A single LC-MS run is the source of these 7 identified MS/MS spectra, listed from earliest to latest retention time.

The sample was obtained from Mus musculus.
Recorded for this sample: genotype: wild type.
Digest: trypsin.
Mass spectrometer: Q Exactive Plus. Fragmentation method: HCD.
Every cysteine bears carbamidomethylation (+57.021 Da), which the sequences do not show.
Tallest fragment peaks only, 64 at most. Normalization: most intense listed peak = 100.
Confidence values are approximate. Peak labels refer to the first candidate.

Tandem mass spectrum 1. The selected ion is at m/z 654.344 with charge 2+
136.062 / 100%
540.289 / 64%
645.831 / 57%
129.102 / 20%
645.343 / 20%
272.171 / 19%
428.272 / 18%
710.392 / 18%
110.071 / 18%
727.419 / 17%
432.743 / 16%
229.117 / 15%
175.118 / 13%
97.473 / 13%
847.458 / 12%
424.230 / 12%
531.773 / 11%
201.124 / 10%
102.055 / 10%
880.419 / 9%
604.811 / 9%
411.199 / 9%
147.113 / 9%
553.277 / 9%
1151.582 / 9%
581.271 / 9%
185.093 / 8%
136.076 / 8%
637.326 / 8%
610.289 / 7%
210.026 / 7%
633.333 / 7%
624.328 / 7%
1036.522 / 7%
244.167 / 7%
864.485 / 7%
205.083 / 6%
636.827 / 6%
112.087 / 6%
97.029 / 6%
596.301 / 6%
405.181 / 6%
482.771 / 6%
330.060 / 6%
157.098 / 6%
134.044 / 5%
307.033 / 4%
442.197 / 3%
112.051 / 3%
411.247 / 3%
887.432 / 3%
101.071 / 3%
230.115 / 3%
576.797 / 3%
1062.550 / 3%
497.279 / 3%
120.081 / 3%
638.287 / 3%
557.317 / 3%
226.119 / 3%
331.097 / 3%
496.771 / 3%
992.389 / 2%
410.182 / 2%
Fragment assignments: y9++ at 540.29; p-NH3++ at 645.83; p-H2O++ at 645.34; y2 at 272.17; y3 at 428.27; y6-NH3 at 710.39; imm. H at 110.07; y6 at 727.42; y7++ at 432.74; b2 at 229.12; y1 at 175.12; y7-NH3 at 847.46; y7-NH3++ at 424.23; y9-NH3++ at 531.77; a2 at 201.12; imm. E at 102.06; b8 at 880.42; y10++ at 604.81; b5 at 581.27; b9 at 1036.52; y7 at 864.49; imm. R-NH3 at 112.09; y10-NH3++ at 596.30; y3-NH3 at 411.25; imm. Q at 101.07; y9-NH3 at 1062.55; b6 at 638.29; y4 at 557.32; y8++ at 496.77
Peptide: VESQHGIERPR - 99%

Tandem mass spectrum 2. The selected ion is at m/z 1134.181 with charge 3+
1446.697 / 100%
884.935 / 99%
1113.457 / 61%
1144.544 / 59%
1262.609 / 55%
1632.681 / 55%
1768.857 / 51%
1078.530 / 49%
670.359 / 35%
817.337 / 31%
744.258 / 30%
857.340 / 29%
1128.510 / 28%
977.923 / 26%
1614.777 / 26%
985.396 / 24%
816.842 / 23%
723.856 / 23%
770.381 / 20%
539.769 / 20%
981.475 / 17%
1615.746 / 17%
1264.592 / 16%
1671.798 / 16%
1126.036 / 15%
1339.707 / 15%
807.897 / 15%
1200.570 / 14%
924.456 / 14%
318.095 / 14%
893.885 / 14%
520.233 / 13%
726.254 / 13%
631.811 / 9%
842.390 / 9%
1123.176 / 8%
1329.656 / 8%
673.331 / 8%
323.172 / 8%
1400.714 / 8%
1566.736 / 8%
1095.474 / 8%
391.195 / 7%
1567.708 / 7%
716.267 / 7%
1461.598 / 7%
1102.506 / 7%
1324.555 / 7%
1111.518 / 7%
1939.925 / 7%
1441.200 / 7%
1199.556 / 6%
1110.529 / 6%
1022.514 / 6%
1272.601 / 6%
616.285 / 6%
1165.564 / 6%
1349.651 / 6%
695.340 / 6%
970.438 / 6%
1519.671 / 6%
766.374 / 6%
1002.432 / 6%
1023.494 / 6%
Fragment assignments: y16 at 1446.70; y20++ at 884.94; b10 at 1113.46; y26++ at 1144.54; y14 at 1262.61; b16 at 1632.68; y20 at 1768.86; y12 at 1078.53; b16++ iso1 at 817.34; b7 at 744.26; b8 at 857.34; p-NH3+++ at 1128.51; b20++ at 977.92; y18 at 1614.78; b9 at 985.40; b16++ at 816.84; y16++ at 723.86; y8 at 770.38; y12++ at 539.77; y11 at 981.48; y19 at 1671.80; y18++ at 807.90; y10 at 924.46; b3 at 318.10; b18++ at 893.89; b7-H2O at 726.25; y14++ at 631.81; y7 at 673.33; internal PGPA at 323.17; y3 at 391.20; a7 at 716.27; b14 at 1461.60; b13 at 1324.56; y22 at 1939.93; y31++ at 1441.20; y27-H2O++ at 1199.56; y28++ at 1272.60; y13 at 1165.56; y15 at 1349.65
Peptide: DSDMASHIQQPGGHGNPGPAPSPSPGPGPGPGASER - 99%

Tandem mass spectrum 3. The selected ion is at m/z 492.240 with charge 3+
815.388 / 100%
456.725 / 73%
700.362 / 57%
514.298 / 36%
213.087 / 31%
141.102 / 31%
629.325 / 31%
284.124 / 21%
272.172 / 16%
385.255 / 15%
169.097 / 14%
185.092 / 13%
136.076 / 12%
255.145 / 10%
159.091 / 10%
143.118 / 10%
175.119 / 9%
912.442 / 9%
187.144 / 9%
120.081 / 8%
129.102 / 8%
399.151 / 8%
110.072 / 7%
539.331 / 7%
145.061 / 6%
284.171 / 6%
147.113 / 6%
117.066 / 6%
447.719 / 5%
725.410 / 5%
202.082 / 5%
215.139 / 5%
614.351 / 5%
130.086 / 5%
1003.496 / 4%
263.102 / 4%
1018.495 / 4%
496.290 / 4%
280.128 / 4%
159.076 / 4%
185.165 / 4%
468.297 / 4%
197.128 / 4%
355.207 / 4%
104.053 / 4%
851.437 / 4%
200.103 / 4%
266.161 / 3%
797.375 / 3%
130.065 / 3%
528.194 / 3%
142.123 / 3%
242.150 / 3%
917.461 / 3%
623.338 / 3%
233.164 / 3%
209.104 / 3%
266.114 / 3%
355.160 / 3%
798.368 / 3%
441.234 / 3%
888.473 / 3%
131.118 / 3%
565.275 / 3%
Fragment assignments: imm. Y at 136.08; imm. W at 159.09; y1-H2O at 129.10; imm. H at 110.07; y5 at 539.33; b2 at 145.06; y2 at 284.17; y1 at 147.11; a2 at 117.07; y6 at 725.41; b3 at 202.08; y1-NH3 at 130.09; y8 at 1003.50; y4 at 468.30; y3 at 355.21; y2-H2O at 266.16; y7 at 888.47
Peptide: SGGAAQDYWALAHK - 90%

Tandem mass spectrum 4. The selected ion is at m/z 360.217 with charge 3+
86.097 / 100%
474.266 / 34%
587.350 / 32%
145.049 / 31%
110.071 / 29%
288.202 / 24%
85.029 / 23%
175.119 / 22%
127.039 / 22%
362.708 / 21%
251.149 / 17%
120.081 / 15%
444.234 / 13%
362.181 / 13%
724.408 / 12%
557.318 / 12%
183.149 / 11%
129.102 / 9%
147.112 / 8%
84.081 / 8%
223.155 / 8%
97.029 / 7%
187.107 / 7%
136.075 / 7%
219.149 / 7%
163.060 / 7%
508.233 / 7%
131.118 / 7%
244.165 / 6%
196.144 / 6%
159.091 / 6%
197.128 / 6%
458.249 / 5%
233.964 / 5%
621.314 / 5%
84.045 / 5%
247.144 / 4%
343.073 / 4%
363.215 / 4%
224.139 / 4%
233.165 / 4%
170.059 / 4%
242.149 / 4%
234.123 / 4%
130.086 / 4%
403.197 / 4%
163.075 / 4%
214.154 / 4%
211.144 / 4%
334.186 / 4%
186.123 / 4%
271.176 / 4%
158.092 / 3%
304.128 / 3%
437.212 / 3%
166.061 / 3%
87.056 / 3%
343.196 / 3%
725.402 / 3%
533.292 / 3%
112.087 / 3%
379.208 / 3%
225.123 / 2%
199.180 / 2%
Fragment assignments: imm. L/I at 86.10; y4 at 474.27; y5 at 587.35; imm. H at 110.07; y2 at 288.20; y1 at 175.12; y6++ at 362.71; internal LH at 251.15; y6 at 724.41; internal LH-CO at 223.16; imm. E-H2O at 84.05; b2-H2O at 224.14; b2 at 242.15; a2 at 214.15; y2-NH3 at 271.18; y1-NH3 at 158.09; internal HLGE at 437.21; imm. R-NH3 at 112.09; internal QLH at 379.21; b2-NH3 at 225.12
Peptide: LQLHLGEIR - 98%

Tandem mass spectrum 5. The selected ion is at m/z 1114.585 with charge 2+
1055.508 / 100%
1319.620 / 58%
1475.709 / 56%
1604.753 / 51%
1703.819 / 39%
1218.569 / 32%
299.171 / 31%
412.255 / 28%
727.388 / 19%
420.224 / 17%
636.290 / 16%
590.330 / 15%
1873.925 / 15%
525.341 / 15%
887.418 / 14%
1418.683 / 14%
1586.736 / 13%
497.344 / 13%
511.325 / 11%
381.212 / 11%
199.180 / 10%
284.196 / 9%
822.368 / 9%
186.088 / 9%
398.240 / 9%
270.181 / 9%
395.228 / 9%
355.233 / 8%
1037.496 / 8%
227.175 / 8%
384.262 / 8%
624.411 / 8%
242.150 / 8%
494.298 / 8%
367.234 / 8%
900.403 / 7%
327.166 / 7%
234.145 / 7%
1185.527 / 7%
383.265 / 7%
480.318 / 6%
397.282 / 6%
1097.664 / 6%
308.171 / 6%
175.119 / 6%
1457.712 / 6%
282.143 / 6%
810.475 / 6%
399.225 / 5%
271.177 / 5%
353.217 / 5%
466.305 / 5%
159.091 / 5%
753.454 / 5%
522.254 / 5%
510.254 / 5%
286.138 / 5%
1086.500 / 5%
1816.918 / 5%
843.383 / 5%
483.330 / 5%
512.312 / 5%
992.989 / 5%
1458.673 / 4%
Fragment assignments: y9 at 1055.51; y11 at 1319.62; y13 at 1475.71; y14 at 1604.75; y15 at 1703.82; y10 at 1218.57; internal LQG at 299.17; b4 at 412.26; y6 at 727.39; y3 at 420.22; internal PACHGI at 636.29; y5 at 590.33; y17 at 1873.93; b5 at 525.34; y7 at 887.42; y12 at 1418.68; y14-H2O at 1586.74; a5 at 497.34; a2 at 199.18; internal QG at 186.09; internal QGLV at 398.24; internal GLV at 270.18; b4-NH3 at 395.23; b3 at 355.23; y9-H2O at 1037.50; b2 at 227.18; a4 at 384.26; b6 at 624.41; internal LQ at 242.15; y2 at 234.15; internal HGI at 308.17; b8 at 810.48; internal GLVE at 399.23; imm. W at 159.09; b7 at 753.45; internal VEG at 286.14; y16 at 1816.92; y18-NH3++ at 992.99; y13-NH3 at 1458.67
Peptide: ILQGLVEGVTYPACHGIWSK - 99%

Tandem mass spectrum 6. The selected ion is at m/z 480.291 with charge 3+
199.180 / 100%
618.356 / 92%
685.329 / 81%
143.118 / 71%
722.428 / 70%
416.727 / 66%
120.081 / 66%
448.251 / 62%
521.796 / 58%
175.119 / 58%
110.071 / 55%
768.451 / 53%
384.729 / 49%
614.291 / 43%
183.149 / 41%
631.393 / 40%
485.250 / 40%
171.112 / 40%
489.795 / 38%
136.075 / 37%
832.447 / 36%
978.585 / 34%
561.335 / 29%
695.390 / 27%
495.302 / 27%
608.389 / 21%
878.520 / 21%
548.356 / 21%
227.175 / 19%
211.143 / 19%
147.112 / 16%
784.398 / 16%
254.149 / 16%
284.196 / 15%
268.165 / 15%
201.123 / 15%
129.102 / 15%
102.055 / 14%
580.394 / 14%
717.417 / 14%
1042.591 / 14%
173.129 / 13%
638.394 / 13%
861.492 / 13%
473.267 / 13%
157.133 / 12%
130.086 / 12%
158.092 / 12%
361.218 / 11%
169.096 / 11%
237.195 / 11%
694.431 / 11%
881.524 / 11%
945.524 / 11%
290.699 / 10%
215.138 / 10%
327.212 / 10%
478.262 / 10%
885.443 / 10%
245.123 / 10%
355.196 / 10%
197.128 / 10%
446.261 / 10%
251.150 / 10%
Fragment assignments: a2 at 199.18; y6++ at 416.73; imm. F at 120.08; y8++ at 521.80; y1 at 175.12; imm. H at 110.07; y6-CH4SO at 768.45; y6-CH4SO++ at 384.73; y5-CH4SO at 631.39; y8-CH4SO++ at 489.80; y6 at 832.45; y8-CH4SO at 978.59; y5 at 695.39; y4 at 548.36; b2 at 227.18; b3 at 284.20; internal GLP at 268.17; y8 at 1042.59; y7++ at 473.27; y1-NH3 at 158.09; y7 at 945.52; b8++ at 446.26
Peptide: LIGLPIHM(ox)LFLR - 98%
Probable second peptide in the scan: VALTGLTVAEYFR, charge 3, m/z 480.60; its peaks: b2 at 171.11; y3 at 485.25; y4 at 614.29; y5 at 685.33; y6 at 784.40; y7 at 885.44

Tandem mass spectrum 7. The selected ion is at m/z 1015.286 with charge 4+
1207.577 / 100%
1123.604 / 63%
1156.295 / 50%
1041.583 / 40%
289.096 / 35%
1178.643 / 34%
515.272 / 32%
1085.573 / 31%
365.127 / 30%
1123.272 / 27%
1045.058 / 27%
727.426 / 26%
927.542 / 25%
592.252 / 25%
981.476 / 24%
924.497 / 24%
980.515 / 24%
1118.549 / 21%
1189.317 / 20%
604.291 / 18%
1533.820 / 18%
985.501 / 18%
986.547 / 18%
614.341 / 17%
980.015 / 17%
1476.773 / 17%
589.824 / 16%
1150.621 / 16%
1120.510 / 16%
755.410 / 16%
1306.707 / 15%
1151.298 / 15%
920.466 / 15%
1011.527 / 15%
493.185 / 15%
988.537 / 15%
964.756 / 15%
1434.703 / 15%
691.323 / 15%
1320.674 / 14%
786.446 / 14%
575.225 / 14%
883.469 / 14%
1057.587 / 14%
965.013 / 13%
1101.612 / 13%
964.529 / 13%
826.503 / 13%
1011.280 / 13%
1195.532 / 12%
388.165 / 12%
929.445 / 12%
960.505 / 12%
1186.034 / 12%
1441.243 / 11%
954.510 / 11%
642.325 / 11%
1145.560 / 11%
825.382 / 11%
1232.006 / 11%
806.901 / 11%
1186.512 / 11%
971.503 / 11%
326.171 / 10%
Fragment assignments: y32+++ iso1 at 1123.60; y33+++ at 1156.30; y9 at 1041.58; internal CQ at 289.10; y10 at 1178.64; y4 at 515.27; y31+++ at 1085.57; b3 at 365.13; y32+++ at 1123.27; y6 at 727.43; y8 at 927.54; b5 at 592.25; y18++ at 924.50; y19-NH3++ iso1 at 980.52; y34+++ at 1189.32; y14 at 1533.82; b18++ at 985.50; y5 at 614.34; y19-NH3++ at 980.02; y10++ at 589.82; y11 at 1306.71; b4 at 493.19; b6 at 691.32; b5-NH3 at 575.23; y21++ at 1101.61; internal CQV at 388.17; y35+++ at 1232.01
Peptide: GFCQVVISSNLRDGVSHLIQSGGLGGLQHNTVLVGWPR - 90%